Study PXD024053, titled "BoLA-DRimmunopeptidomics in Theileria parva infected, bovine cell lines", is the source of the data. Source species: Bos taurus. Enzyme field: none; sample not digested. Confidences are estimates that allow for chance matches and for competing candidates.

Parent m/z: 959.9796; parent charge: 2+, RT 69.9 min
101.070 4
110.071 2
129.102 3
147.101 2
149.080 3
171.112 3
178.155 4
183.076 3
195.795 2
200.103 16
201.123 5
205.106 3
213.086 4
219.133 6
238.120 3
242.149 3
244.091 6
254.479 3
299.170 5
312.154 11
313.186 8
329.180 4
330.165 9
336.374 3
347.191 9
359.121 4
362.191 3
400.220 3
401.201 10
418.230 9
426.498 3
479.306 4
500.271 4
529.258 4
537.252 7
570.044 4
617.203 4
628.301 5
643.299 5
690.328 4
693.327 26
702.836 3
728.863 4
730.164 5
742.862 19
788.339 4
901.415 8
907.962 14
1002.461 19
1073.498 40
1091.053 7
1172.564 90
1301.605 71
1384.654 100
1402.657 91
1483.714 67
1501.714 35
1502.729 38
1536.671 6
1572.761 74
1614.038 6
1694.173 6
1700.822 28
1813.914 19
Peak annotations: y(2) +IS 219.133 | y(3) +Q 347.191 | y(4) +A 418.230 | b(2) +NE 244.091 | b(3) +D 359.121 | b(5) +LR 628.301 | b(7) +SW 901.415 | b(8) +T 1002.461 | b(9) +A 1073.498 | b(9)²⁺ 537.252 | b(10) +V 1172.564 | b(11) +E 1301.605 | b(12) +T 1402.657 | b(13) +V 1501.714 | b(14) +A 1572.761 | b(15) +Q 1700.822 | b(16) +I 1813.914 | y(2)-H2O 201.123 | y(3)-H2O 329.180 | y(3)-NH3 330.165 | y(4)-H2O 400.220 | y(4)-NH3 401.201 | y(5)-NH3 500.271 | b(12)-H2O 1384.654 | b(12)-NH3²⁺ 693.327 | b(13)-H2O 1483.714 | int AV 171.112 | int AQ 200.103 | int QI 242.149 | int VAQ 299.170 | int AQI 313.186 | Imm-Q 101.070 | b(13) 13C 1502.729
Assignment: NEDLRSWTAVETVAQIS, very high
Mods: none; Molecular formula: C82H131N23O30; Monoisotopic mass: 1917.9432 Da; Explained intensity: 85%; Backbone bonds with an ion: 13 of 16; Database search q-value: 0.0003; Precursor neutral mass: 1917.945 Da